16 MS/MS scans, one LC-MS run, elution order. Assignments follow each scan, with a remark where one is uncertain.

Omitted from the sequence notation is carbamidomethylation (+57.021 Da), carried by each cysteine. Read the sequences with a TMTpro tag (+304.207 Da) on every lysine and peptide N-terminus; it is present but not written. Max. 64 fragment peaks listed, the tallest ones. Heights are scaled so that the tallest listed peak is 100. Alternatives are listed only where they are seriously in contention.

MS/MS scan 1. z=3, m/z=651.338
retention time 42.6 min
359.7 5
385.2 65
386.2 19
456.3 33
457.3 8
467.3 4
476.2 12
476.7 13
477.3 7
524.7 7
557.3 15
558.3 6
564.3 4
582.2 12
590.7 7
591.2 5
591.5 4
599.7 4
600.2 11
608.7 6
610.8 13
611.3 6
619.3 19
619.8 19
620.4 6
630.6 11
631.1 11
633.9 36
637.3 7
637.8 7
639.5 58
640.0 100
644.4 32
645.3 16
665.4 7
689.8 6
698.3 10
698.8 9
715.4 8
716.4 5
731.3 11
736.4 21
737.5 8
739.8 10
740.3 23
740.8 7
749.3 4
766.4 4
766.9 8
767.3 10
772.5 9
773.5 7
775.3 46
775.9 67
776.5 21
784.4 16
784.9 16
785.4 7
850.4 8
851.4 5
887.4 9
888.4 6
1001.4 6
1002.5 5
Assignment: TASTANTNN(deam)GASTAPLR
Posterior probability: 0.90
Other contenders: TASTANTN(deam)NGASTAPLR, probability 0.05
Matched peaks, assuming the first:
385.2,y3+
386.2,y3+ iso1
456.3,y4+
457.3,y4+ iso1
557.3,y5+
558.3,y5+ iso1
564.3,b3+
590.7,b9++
619.3,b10++
644.4,y6+
645.3,y6+ iso1
665.4,b4+
698.8,b12++
715.4,y7+
736.4,b5+
737.5,b5+ iso1
772.5,y8+
775.3,b14-H2O++
784.9,b14++
850.4,b6+
851.4,b6+ iso1
887.4,y9+
888.4,y9+ iso1
1001.4,y10+

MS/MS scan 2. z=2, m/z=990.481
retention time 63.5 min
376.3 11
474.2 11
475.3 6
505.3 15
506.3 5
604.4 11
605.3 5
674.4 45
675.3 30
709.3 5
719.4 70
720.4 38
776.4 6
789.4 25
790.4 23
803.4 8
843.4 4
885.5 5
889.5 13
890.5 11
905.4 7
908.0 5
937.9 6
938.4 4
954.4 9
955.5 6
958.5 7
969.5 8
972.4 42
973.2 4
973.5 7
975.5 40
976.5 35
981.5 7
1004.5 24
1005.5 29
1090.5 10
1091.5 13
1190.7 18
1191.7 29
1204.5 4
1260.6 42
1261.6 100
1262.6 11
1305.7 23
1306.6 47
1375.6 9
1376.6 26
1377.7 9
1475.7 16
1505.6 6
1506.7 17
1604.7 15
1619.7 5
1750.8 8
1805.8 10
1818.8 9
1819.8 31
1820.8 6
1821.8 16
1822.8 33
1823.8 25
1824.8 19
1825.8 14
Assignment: AEVDGLDADDAELGER via the M+1 peak
Posterior probability: 0.99
Matched peaks:
376.3,b1+
474.2,y4+
505.3,b2+
506.3,b2+ iso1
604.4,b3+
605.3,b3+ iso1
674.4,y6+
719.4,b4+
720.4,b4+ iso1
776.4,b5+
789.4,y7+
889.5,b6+
958.5,y9-NH3+
975.5,y9+
1004.5,b7+
1090.5,y10+
1190.7,b9+
1260.6,y12+
1305.7,b10+
1375.6,y13+
1376.6,b11+
1377.7,b11+ iso1
1505.6,b12+

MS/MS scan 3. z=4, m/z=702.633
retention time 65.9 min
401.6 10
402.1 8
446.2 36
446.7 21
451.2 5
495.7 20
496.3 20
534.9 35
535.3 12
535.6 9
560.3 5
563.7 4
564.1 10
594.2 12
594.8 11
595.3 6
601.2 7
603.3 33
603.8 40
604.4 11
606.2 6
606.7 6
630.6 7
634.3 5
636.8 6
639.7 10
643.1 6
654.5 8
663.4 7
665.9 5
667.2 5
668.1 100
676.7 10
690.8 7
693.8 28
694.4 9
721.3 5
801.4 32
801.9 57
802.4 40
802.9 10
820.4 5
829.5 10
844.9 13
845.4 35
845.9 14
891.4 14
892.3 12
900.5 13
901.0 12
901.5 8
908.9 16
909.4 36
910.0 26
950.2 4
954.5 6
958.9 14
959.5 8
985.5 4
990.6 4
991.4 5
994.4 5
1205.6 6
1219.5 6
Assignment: DDVSVAVQSPGKDPVLDTAER via the M+1 peak
Posterior probability: 0.98
Matched peaks:
402.1,y7++
446.2,b6++
534.9,y12+++
535.3,b2+
603.3,b9++
634.3,b3+
639.7,y15+++
721.3,b4+
801.9,y12++
802.4,b5-H2O+
820.4,b5+
845.4,y13++
891.4,b6+
900.5,y8+
909.4,y14++
958.9,y15++
990.6,b7+
1205.6,b9+

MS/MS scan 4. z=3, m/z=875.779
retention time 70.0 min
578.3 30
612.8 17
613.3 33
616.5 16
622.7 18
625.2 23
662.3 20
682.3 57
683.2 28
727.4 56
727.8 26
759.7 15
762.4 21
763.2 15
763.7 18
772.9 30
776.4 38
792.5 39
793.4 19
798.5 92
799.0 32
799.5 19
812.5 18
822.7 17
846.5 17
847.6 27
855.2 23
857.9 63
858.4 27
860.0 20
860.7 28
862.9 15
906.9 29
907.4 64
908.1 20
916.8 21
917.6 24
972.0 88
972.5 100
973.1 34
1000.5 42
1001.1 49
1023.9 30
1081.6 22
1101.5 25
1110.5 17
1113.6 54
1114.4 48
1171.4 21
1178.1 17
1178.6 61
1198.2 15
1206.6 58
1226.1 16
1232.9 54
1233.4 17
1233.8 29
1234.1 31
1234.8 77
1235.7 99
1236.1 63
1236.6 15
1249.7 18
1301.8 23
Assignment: TGDVDKVEAAFAEGPEEGGH via the M+2 peak
Posterior probability: 0.99
Matched peaks:
578.3,b3+
612.8,b6++
625.2,y6+
682.3,y7+
683.2,y7+ iso1
762.4,b9++
792.5,b5+
793.4,b5+ iso1
906.9,b12++
916.8,y15++
972.0,b13++
1023.9,y17++
1171.4,y12+
1234.8,b19++

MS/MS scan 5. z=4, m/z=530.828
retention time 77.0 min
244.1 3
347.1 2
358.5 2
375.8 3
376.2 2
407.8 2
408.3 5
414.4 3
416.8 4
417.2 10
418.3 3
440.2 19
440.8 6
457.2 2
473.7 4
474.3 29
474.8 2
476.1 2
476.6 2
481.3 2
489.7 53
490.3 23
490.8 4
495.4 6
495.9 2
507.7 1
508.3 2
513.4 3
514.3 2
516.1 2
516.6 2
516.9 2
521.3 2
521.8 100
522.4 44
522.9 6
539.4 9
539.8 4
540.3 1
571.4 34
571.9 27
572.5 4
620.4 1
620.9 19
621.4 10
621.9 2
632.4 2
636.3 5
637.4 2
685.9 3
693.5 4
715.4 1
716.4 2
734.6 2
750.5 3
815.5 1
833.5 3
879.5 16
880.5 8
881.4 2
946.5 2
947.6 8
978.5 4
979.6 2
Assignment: ALFGGEVVPRPQLK via the M+1 peak
Posterior probability: 0.99
Matched peaks:
440.2,b6++
489.7,b7++
521.8,y6++
539.4,b8++
571.4,y7++
620.9,y8++
636.3,b3+
637.4,b3+ iso1
693.5,b4+
750.5,b5+
879.5,b6+
880.5,b6+ iso1
978.5,b7+
979.6,b7+ iso1

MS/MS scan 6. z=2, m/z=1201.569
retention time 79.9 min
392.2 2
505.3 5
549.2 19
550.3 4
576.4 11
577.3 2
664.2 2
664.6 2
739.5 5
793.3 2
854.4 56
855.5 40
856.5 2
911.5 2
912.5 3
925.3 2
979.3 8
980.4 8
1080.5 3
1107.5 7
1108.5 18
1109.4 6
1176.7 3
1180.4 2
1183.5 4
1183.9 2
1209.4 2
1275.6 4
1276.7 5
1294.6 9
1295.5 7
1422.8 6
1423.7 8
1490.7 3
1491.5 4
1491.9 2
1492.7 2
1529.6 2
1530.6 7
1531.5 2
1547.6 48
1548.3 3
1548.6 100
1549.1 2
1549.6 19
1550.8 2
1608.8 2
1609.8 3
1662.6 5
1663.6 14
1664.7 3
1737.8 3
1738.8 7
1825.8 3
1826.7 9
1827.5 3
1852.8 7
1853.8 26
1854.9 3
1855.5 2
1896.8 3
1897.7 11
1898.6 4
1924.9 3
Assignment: SIAYDGPVSVEWEDAGMDR via the M+1 peak
Posterior probability: 0.99
Matched peaks:
392.2,b1+
505.3,b2+
549.2,y5+
550.3,y5+ iso1
576.4,b3+
577.3,b3+ iso1
664.2,y6+
739.5,b4+
793.3,y7+
854.4,b5+
911.5,b6+
979.3,y8+
1107.5,b8+
1108.5,y9+
1109.4,y9+ iso1
1176.7,b9-H2O+
1275.6,b10-H2O+
1294.6,y11+
1295.5,y11+ iso1
1422.8,b11+
1490.7,y13+
1529.6,y14-H2O+
1530.6,y14-NH3+
1531.5,y14-NH3+ iso1
1547.6,y14+
1608.8,b12+
1662.6,y15+
1737.8,b13+
1825.8,y16+
1852.8,b14+
1896.8,y17+

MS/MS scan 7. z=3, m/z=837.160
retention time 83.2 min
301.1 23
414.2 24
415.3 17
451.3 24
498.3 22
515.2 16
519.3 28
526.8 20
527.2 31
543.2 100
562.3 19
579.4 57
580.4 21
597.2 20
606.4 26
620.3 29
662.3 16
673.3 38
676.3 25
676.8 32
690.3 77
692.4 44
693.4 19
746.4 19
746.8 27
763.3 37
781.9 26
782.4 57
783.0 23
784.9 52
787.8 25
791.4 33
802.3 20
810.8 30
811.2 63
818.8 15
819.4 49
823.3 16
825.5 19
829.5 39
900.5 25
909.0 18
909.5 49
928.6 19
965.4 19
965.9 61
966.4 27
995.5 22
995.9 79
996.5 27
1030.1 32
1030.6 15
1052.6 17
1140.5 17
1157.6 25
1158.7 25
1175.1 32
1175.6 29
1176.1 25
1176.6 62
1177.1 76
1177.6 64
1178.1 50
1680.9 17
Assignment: TIPHELGWLGTAVHLQK via the M+1 peak
Posterior probability: 0.99
Matched peaks:
451.3,y1+
498.3,b6++
519.3,b2+
527.2,b7++
543.2,y12+++
562.3,y2-NH3+
579.4,y2+
580.4,y2+ iso1
606.4,b14+++
620.3,b8++
676.8,b9++
692.4,y3+
693.4,y3+ iso1
746.4,b11-H2O++
781.9,b12-H2O++
791.4,b12++
829.5,y4+
909.5,b14++
928.6,y5+
965.9,b15++
995.9,y15++
1030.1,b16++
1052.6,b7+
1157.6,y8+

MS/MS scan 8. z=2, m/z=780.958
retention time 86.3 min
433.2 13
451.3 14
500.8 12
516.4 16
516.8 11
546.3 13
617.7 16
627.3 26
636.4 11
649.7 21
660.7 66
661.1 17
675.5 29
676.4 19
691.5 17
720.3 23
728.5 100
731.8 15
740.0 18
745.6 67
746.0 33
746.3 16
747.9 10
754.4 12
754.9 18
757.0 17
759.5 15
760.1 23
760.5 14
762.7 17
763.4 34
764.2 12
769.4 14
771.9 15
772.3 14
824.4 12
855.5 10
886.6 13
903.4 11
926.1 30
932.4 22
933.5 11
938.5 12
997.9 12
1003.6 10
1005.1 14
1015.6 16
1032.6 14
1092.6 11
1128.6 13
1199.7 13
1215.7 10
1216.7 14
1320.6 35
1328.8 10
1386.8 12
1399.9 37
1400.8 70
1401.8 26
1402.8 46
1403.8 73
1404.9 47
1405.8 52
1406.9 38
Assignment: GALEQ(deam)EVLAAVR
Posterior probability: 0.40
Other contenders: anything else, probability 0.60
Matched peaks:
433.2,b2+
546.3,b3+
675.5,b4+
771.9,p-H2O++
886.6,y8+
1015.6,y9+
1032.6,b7+
1128.6,y10+
1199.7,y11+
1216.7,b9+
1386.8,b11+

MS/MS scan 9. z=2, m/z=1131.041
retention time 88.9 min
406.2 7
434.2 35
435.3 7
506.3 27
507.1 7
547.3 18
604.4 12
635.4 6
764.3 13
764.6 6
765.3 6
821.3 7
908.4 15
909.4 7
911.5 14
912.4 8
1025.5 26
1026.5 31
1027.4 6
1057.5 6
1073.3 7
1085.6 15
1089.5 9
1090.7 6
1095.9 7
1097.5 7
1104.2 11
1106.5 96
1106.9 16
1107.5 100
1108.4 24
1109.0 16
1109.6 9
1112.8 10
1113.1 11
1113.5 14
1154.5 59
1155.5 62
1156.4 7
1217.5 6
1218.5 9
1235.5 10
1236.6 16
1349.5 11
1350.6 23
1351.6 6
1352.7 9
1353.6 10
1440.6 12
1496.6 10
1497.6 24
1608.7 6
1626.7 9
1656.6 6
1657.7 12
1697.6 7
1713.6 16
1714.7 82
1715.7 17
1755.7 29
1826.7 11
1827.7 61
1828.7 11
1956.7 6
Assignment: EIGCFN(deam)EPTSWESMIR
Posterior probability: 0.90
Matched peaks:
406.2,a1+
434.2,b1+
435.3,b1+ iso1
506.3,y4+
507.1,y4+ iso1
547.3,b2+
604.4,b3+
635.4,y5+
764.3,b4+
821.3,y6+
908.4,y7+
909.4,y7+ iso1
911.5,b5+
912.4,b5+ iso1
1026.5,b6+
1027.4,b6+ iso1
1089.5,y9-NH3+
1090.7,y9-NH3+ iso1
1106.5,y9+
1155.5,b7+
1156.4,b7+ iso1
1217.5,y10-H2O+
1218.5,y10-NH3+
1235.5,y10+
1350.6,y11+
1351.6,y11+ iso1
1353.6,b9+
1440.6,b10+
1497.6,y12+
1608.7,b11-H2O+
1626.7,b11+
1657.7,y13+
1697.6,y14-NH3+
1714.7,y14+
1715.7,y14+ iso1
1755.7,b12+
1827.7,y15+
1828.7,y15+ iso1
1956.7,b14-NH3+

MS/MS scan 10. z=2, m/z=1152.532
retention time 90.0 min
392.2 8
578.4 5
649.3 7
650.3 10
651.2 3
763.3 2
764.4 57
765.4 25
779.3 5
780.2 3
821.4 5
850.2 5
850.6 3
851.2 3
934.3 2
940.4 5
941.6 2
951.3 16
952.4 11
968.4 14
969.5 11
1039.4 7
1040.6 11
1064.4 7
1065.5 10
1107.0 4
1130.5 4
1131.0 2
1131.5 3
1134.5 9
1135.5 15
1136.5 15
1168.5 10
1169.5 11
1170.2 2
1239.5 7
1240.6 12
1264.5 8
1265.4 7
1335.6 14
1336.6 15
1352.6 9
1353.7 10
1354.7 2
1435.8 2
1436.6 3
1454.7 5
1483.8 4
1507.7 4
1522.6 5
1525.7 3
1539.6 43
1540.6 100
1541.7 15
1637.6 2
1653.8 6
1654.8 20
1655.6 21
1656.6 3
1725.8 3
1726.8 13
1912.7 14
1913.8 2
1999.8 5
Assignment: SWADGFAEALTAECGEER via the M+1 peak
Posterior probability: 0.99
Matched peaks:
392.2,b1+
578.4,b2+
649.3,b3+
650.3,y5+
651.2,y5+ iso1
764.4,b4+
765.4,b4+ iso1
779.3,y6+
780.2,y6+ iso1
821.4,b5+
850.2,y7+
934.3,y8-NH3+
940.4,a6+
951.3,y8+
952.4,y8+ iso1
968.4,b6+
969.5,b6+ iso1
1039.4,b7+
1064.4,y9+
1135.5,y10+
1168.5,b8+
1239.5,b9+
1264.5,y11+
1265.4,y11+ iso1
1335.6,y12+
1336.6,y12+ iso1
1352.6,b10+
1435.8,b11-H2O+
1522.6,y14-NH3+
1539.6,y14+
1637.6,y15-NH3+
1653.8,b13+
1654.8,y15+
1655.6,y15+ iso1
1725.8,y16+
1999.8,b16+

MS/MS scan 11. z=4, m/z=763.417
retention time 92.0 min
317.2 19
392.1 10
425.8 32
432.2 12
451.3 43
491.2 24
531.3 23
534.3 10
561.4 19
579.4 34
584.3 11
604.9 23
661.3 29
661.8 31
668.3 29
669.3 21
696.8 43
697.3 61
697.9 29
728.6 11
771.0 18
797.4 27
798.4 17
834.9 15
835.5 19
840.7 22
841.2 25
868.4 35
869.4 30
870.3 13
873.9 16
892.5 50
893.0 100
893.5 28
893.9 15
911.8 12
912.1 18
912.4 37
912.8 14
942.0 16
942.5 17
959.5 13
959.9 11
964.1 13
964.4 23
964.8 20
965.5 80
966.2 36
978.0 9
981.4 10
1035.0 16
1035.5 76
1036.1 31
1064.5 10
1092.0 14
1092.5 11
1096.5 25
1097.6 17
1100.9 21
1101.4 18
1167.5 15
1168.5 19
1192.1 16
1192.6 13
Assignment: KLPSSSLAFEDVADLAEHVDAAR via the M+1 peak
Posterior probability: 0.99
Matched peaks:
317.2,y3+
425.8,b2++
432.2,y4+
491.2,y9++
531.3,y5+
561.4,b5++
584.3,y11++
604.9,b6++
661.8,b7++
668.3,y6+
696.8,b8++
797.4,y7+
798.4,y7+ iso1
868.4,y8+
892.5,b11++
942.0,b12++
964.4,y9-NH3+
978.0,b13++
981.4,y9+
1035.5,b14++
1096.5,y10+
1097.6,y10+ iso1
1167.5,y11+
1192.1,b17++

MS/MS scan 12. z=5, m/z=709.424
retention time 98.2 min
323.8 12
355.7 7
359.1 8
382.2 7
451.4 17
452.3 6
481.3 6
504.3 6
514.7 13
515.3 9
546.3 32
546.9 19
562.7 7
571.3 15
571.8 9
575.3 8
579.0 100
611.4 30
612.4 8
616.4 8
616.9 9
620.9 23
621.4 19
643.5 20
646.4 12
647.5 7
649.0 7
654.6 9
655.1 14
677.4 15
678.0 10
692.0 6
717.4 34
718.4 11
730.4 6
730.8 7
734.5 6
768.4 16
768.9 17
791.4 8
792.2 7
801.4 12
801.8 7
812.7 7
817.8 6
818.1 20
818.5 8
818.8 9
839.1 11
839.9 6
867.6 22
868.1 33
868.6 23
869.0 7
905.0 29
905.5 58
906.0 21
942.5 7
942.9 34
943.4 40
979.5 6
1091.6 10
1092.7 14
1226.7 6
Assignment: AQAAAPDVLVLDLNLPLKPGVQVCK via the M+1 peak
Posterior probability: 0.70
Other contenders: AQAAAPDVLVLDLN(deam)LPLKPGVQVCK, probability 0.25
Matched peaks, assuming the first:
355.7,y3++
451.4,y1+
452.3,y1+ iso1
504.3,b2+
546.3,y7++
575.3,b3+
611.4,y2+
612.4,y2+ iso1
646.4,b4+
647.5,b4+ iso1
654.6,y12+++
717.4,b5+
718.4,b5+ iso1
768.4,y15+++
791.4,b13++
801.4,y16+++
839.1,y17+++
867.6,y10++
905.5,b15++
942.9,y20+++
1091.6,y7+

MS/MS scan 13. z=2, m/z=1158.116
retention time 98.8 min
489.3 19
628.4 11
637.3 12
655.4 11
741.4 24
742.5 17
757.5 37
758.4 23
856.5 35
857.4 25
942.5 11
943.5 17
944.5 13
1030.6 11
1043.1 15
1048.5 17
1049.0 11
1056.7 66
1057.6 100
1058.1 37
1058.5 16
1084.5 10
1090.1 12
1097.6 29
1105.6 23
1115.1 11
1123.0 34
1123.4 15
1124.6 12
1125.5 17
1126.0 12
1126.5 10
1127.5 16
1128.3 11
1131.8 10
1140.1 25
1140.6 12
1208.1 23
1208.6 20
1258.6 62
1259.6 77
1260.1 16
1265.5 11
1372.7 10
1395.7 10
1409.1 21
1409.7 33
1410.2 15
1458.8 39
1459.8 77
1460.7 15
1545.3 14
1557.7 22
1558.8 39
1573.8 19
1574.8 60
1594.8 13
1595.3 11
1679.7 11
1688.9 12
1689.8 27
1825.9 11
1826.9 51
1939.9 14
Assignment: AIHDDSISDALDEILVGAR via the M+1 peak
Posterior probability: 0.99
Matched peaks:
489.3,b2+
628.4,y6+
741.4,b4+
757.5,y7+
758.4,y7+ iso1
856.5,b5+
943.5,b6+
944.5,b6+ iso1
1056.7,y10+
1125.5,b8-H2O+
1258.6,y12+
1458.8,y14+
1557.7,b12+
1573.8,y15+
1688.9,y16+
1825.9,y17+

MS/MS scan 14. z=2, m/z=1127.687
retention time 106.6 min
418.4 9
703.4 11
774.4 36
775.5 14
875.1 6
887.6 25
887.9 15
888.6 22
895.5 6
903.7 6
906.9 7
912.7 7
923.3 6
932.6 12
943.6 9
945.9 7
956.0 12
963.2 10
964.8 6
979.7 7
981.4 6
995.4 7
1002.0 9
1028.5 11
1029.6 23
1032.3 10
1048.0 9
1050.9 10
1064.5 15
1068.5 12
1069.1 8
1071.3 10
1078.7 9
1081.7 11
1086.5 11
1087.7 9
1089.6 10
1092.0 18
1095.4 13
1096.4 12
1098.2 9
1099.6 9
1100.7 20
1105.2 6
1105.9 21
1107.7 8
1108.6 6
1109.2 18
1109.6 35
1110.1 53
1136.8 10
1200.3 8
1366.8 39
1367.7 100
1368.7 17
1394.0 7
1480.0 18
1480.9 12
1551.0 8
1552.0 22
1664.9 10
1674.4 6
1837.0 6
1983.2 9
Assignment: LTALALPGALPSQ(deam)LAFIPR
Posterior probability: 0.40
Other contenders: LTALALPGALPSQLAFIPR via the M+1 peak, probability 0.25; anything else, probability 0.35
Matched peaks, assuming the first:
418.4,b1+
703.4,b4+
774.4,b5+
775.5,b5+ iso1
887.6,b6+
932.6,y8+
1029.6,y9+
1367.7,y13+
1368.7,y13+ iso1
1480.9,y14+
1552.0,y15+
1664.9,y16+
1837.0,y18+
1983.2,b17+

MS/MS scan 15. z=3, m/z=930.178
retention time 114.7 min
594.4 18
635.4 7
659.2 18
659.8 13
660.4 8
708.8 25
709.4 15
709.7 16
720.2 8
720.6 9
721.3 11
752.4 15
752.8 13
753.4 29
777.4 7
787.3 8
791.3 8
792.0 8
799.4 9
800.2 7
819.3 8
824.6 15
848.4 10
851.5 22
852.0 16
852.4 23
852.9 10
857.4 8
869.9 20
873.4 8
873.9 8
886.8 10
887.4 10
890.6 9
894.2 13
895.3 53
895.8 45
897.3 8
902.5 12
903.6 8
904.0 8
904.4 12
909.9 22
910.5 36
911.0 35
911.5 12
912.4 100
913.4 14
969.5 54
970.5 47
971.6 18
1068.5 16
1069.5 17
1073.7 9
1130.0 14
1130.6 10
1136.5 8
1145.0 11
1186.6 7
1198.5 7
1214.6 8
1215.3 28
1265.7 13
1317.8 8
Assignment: LADEGLAVLMVSSEVPEVLGLADR via the M+1 peak
Posterior probability: 0.85
Other contenders: anything else, probability 0.15
Matched peaks:
752.4,b12++
910.5,b15++
969.5,y9+
1068.5,y10+
1073.7,b8+
1186.6,b9+
1317.8,b10+

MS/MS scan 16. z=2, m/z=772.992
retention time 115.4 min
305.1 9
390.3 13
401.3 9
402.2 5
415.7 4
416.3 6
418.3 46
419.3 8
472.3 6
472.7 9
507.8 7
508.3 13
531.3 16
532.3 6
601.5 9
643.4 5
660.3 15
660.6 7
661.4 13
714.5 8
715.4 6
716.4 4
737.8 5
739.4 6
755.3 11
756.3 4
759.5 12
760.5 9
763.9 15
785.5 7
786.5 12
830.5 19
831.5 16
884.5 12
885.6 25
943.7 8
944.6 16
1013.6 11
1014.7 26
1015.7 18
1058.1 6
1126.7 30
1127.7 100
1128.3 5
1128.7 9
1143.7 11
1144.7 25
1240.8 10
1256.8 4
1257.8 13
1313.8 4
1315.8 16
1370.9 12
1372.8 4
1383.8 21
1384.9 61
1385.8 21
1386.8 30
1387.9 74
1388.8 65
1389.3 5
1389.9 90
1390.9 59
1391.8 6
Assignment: ILEVALAELLR via the M+1 peak
Posterior probability: 0.99
Matched peaks:
390.3,a1+
401.3,y3+
418.3,b1+
419.3,b1+ iso1
531.3,b2+
532.3,b2+ iso1
601.5,y5+
643.4,b3-NH3+
660.3,b3+
714.5,y6+
759.5,b4+
785.5,y7+
830.5,b5+
884.5,y8+
943.7,b6+
1013.6,y9+
1014.7,b7+
1015.7,b7+ iso1
1126.7,y10+
1143.7,b8+
1256.8,b9+

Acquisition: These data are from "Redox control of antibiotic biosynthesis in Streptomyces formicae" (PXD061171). Material from Streptomyces formicae was analysed. Biomass from SFM agar (5 days, cellophane) lysed in SDS, chloroform/methanol precipitation, trypsin digestion in SDC, TMT16plex labelling, pooled, high-pH reversed-phase fractionation, LC-MS/MS on Orbitrap Eclipse. Experimental condition: material: whole-cell biomass; medium: SFM agar; time: 5 days growth. The proteins were cleaved with trypsin. Acquisition: CID on Orbitrap Eclipse. Low-resolution MS/MS; allow 0.5 m/z on fragment masses.